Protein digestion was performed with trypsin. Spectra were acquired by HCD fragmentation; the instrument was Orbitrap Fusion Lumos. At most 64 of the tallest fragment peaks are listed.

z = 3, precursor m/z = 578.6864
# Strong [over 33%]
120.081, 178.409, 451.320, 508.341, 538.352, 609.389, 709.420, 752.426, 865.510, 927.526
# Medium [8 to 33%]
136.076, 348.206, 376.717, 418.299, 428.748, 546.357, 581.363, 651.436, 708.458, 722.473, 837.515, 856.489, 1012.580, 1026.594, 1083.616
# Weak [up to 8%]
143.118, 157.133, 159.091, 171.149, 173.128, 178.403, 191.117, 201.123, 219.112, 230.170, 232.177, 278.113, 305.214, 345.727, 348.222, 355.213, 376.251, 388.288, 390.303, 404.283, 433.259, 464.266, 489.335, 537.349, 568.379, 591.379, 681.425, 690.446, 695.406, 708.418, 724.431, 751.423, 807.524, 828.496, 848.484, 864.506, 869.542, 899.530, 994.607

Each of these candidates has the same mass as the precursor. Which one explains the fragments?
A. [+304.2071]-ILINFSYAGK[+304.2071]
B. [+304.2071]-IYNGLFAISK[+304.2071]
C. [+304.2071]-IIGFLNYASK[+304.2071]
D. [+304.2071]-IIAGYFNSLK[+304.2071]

B, [+304.2071]-IYNGLFAISK[+304.2071]. Matching b and y ions: 3 for A, 12 for B, 4 for C and 4 for D.

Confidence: 0.99
Identified fragments: 451.320 -> y(1), 538.352 -> y(2), 651.436 -> y(3), 722.473 -> y(4), 869.542 -> y(5), 418.299 -> b(1), 581.363 -> b(2), 695.406 -> b(3), 752.426 -> b(4), 865.510 -> b(5), 1012.580 -> b(6), 1083.616 -> b(7), 848.484 -> b(5)-NH3, 390.303 -> a(1), 724.431 -> a(4), 837.515 -> a(5), 173.128 -> internal IS-CO, 191.117 -> internal FA-CO, 201.123 -> internal IS, 219.112 -> internal FA, 278.113 -> internal YN, 120.081 -> imm. F, 136.076 -> imm. Y, 305.214 -> cleaved tag
Looks chimeric with: [+304.2071]-ALGYFAVVTGK[+304.2071] (3+), giving 489.335 -> b(2), 508.341 -> y(2), 546.357 -> b(3), 609.389 -> y(3), 708.458 -> y(4), 709.420 -> b(4), 807.524 -> y(5), 856.489 -> b(5), 927.526 -> b(6), 1026.594 -> b(7)